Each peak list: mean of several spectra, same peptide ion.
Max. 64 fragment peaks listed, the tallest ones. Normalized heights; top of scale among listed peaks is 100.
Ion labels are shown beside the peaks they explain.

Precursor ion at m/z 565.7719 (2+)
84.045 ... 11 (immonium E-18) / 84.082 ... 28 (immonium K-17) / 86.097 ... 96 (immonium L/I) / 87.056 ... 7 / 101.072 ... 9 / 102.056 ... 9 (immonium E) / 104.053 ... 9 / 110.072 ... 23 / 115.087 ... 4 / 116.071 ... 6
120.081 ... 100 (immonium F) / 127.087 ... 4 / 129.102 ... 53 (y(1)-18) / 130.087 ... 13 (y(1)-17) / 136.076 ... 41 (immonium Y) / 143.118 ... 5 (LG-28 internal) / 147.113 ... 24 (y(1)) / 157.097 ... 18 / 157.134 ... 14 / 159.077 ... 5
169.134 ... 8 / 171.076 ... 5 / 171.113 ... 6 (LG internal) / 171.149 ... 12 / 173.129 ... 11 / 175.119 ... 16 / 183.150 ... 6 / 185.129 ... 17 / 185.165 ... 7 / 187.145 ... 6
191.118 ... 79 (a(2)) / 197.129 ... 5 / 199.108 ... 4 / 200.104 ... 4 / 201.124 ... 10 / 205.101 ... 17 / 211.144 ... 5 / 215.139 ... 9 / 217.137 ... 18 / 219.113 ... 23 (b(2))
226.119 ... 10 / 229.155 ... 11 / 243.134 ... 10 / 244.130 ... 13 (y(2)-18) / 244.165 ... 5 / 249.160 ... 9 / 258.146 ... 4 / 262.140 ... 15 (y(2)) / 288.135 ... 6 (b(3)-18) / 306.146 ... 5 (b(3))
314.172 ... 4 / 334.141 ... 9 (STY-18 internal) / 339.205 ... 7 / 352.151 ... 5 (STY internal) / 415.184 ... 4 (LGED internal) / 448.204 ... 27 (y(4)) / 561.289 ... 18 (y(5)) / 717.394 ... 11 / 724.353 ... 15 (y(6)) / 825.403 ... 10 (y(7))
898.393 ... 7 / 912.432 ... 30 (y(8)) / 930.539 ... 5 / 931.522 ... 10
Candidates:
- AFSTYLGEDK: high
Modifications: none
Cleavages seen: 7 of 9
Residues whose order the peaks leave open: A1-F2, G7-E8

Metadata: Biological source: Escherichia coli. These are HCD spectra.